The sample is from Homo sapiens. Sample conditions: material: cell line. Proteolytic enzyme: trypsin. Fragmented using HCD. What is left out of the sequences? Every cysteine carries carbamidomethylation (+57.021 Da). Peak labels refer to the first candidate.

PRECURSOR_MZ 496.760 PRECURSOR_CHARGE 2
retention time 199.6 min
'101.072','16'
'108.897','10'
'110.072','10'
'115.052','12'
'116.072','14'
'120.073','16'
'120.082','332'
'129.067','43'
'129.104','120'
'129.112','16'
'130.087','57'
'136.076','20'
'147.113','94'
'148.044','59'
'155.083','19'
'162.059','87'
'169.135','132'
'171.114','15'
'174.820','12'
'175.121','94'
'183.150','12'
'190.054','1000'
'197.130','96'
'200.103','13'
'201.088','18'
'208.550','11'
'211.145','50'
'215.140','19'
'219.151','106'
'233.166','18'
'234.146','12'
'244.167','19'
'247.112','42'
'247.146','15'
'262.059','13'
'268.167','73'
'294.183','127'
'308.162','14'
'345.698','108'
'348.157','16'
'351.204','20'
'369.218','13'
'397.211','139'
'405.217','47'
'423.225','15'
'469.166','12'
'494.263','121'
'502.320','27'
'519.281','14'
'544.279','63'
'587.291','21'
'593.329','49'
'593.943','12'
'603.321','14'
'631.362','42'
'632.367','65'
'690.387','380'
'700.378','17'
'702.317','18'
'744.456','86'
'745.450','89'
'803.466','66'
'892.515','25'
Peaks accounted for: y1 = 147.113, y2 = 294.183, y3 = 423.225, y4 = 494.263, y5 = 593.329, y6 = 690.387, y6^2 = 345.698, y7 = 803.466, b1 = 190.054, y1-H2O = 129.104, y1-NH3 = 130.087, y3-H2O = 405.217, a1 = 162.059, int. PV-CO = 169.135, int. VA = 171.114, int. IP-CO = 183.150, int. PV = 197.130, int. AE = 201.088, int. IP = 211.145, int. PVA = 268.167, int. AEF = 348.157, int. PVAE = 397.211, int. PVAEF = 544.279, Imm-F = 120.082
Possible sequences:
  [+42.0106]-M[+15.9949]IPVAEFK (0.90)
Elemental formula: C46H73N9O13S
Bonds covered: 7 of 7
Protein: Volume-regulated anion channel subunit LRRC8E (LRRC8E, Q6NSJ5)
Position in protein: 1-8